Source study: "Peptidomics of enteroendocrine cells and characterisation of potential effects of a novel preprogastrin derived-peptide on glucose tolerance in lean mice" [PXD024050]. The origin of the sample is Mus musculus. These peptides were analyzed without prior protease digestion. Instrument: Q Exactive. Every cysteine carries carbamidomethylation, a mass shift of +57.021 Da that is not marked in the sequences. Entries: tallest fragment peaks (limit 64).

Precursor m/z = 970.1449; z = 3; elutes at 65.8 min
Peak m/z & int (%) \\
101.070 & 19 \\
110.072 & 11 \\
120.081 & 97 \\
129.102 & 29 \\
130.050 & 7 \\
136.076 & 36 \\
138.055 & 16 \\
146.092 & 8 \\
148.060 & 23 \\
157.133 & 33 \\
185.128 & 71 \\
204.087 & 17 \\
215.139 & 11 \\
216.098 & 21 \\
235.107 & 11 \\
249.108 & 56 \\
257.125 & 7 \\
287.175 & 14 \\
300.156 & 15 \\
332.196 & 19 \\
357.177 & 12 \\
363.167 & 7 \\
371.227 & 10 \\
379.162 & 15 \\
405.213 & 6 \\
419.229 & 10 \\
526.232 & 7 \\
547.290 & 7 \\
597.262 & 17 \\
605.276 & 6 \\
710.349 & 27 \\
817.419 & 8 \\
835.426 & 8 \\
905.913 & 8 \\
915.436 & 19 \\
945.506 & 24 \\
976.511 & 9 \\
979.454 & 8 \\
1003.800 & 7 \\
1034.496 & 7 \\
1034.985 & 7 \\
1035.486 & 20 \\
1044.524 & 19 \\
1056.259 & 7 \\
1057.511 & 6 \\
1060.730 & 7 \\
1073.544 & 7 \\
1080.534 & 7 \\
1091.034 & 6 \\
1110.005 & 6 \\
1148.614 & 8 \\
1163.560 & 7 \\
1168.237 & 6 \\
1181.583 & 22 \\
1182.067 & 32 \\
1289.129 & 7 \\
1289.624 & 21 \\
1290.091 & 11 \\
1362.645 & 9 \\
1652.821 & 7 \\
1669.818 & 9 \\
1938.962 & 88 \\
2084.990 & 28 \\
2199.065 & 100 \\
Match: IAFSQYLQQCPFDEHVKLVNELTE, 99%
PTMs: only the fixed ones
Theoretical neutral mass: 2907.4113 Da
Explained intensity: 62%
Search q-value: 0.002
Neutral mass: 2907.413 Da
Interpreted peaks:
ion	m/z
y1	148.060
y2	249.108
y5	605.276
y7	817.419
y14	1669.818
y14(2+)	835.426
y15(2+)	915.436
y16(2+)	979.454
y18	2199.065
y19(2+)	1181.583
y21(2+)	1289.129
y22(2+)	1362.645
b2	185.128
b3	332.196
b4	419.229
b5	547.290
b6	710.349
y1-H2O	130.050
y14-NH3	1652.821
y17-H2O(2+)	1034.496
y17-NH3(2+)	1034.985
y18-H2O(2+)	1091.034
a2	157.133
int LT	215.139
int SQ	216.098
int FS	235.107
int QQ	257.125
int NEL	357.177
int FSQ	363.167
int SQY	379.162
int QYL	405.213
int FSQY	526.232
immonium Q	101.070
immonium H	110.072
immonium F	120.081
immonium Y	136.076